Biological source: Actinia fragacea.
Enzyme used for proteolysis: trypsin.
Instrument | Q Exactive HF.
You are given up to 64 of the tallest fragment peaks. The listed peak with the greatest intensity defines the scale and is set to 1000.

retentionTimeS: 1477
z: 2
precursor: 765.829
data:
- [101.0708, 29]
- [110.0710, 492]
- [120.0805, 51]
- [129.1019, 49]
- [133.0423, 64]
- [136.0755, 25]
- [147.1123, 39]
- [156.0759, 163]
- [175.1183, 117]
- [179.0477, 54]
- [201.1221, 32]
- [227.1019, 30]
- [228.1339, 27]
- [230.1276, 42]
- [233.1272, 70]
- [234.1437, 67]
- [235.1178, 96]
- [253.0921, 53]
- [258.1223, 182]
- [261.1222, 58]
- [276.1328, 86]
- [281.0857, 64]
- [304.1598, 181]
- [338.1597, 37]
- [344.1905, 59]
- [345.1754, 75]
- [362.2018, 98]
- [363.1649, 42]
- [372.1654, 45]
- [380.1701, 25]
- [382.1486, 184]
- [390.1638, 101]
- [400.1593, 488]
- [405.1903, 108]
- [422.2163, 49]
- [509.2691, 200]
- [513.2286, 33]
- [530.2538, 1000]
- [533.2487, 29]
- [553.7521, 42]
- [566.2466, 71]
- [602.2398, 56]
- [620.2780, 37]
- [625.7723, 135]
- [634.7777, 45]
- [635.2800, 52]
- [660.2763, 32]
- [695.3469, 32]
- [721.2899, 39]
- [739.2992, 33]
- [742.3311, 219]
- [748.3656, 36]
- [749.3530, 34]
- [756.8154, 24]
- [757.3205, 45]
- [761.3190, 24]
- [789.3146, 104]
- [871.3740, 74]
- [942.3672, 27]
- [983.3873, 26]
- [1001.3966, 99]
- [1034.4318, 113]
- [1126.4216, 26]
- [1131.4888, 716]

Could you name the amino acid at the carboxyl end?
Arginine (R).

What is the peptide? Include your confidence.
FDHPYEPDPEER
Chance of being right: 0.99

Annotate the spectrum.
175.1183 = y1, 304.1598 = y2, 530.2538 = y4, 742.3311 = y6, 871.3740 = y7, 1034.4318 = y8, 1131.4888 = y9, 566.2466 = y9++, 634.7777 = y10++, 400.1593 = b3, 660.2763 = b5, 789.3146 = b6, 1001.3966 = b8, 513.2286 = y4-NH3, 625.7723 = y10-H2O++, 382.1486 = b3-H2O, 983.3873 = b8-H2O, 372.1654 = a3, 761.3190 = a6, 756.8154 = parent-H2O++, 227.1019 = EP internal, 233.1272 = PY-CO internal, 235.1178 = HP internal, 253.0921 = DH internal, 261.1222 = PY internal, 390.1638 = PYE internal, 602.2398 = PYEPD internal, 110.0710 = H immonium, 120.0805 = F immonium, 136.0755 = Y immonium, 635.2800 = y10++ isotope

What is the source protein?
beta-N-acetylhexosaminidase (LOC116300351, A0A6P8IF06, Actinia tenebrosa), residues 650 to 661 (other genes whose proteins hold it: 3).

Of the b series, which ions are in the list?
b3, b5, b6 and b8.

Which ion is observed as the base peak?
At m/z 530.2538: y4, corresponding to the last 4 residues (PEER), charge 1+.